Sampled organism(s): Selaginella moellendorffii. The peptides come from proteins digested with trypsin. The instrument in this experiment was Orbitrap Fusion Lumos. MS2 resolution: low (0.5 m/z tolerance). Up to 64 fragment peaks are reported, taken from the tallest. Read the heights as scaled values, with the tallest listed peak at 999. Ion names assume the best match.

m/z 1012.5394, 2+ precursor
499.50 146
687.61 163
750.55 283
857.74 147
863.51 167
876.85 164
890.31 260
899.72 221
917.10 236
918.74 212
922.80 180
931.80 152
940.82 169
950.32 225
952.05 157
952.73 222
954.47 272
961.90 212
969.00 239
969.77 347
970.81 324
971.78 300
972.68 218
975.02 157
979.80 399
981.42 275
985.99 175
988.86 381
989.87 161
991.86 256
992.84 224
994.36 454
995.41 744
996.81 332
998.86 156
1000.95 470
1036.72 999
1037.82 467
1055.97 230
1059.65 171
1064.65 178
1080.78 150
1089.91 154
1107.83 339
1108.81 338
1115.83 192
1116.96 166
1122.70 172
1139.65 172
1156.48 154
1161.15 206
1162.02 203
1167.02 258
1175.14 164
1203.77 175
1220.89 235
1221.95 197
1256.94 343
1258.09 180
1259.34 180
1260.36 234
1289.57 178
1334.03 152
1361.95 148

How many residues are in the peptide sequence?
19 amino acid residues.

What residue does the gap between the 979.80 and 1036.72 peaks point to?
The gap equals 56.92 and corresponds to glycine (G), which has a residue mass of 57.02.

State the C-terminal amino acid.
Lysine (K)

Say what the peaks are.
750.55 = y6, 922.80 = y8 +TA, 979.80 = y9 +G, 1036.72 = y10 +G, 1107.83 = y11 +A, 1220.89 = y12 +L, 1334.03 = y13 +L, 988.86 = b9, 1361.95 = b14, 499.50 = y4-NH3, 899.72 = b8-H2O, 1256.94 = b13-H2O, 1203.77 = b12 or y12-NH3, 989.87 = b9 isotope, 1037.82 = y10 isotope, 1221.95 = y12 isotope, 1258.09 = b13-H2O isotope

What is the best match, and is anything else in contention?
ELFSTILLAGGTASM[Oxidation]QQLK [0.99]

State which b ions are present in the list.
b9 and b14.

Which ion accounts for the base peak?
The peak at m/z 1036.72 is the ion y10, which here means the last 10 residues (GGTASMQQLK), charge 1+.

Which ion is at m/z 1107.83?
The ion observed at m/z 1107.83 is y11. It represents the last 11 residues (AGGTASMQQLK), charge 1+.

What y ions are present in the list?
y6, y8, y9, y10, y11, y12 and y13.